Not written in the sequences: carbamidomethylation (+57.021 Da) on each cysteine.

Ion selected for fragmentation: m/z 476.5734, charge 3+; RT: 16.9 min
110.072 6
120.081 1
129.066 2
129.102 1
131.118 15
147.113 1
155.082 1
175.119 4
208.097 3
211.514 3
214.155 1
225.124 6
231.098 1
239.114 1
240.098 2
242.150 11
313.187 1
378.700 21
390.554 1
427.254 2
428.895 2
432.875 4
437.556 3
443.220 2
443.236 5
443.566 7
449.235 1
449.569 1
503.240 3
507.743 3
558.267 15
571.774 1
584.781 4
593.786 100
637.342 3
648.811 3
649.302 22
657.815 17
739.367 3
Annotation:
- 175.119: y1
- 503.240: y4
- 378.700: y6++
- 443.220: y7++
- 507.743: y8++
- 558.267: y9++
- 593.786: y10++
- 657.815: y11++
- 242.150: b2
- 313.187: b3
- 739.367: y6-NH3
- 584.781: y10-H2O++
- 648.811: y11-H2O++
- 649.302: y11-NH3++
- 225.124: b2-NH3
- 214.155: a2
- 231.098: int. TE
ID: LQATEEPRPCAR, 99%
Modified residues: only the fixed ones; Formula: C58H98N20O20S; Calculated mass: 1426.6987 Da; Organism: Homo sapiens; Measured neutral mass: 1426.698 Da; Order taken from the database: P7-R8, P9-A11

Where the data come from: The sample material stems from Homo sapiens. The sample was digested using trypsin. The fragmentation method was HCD.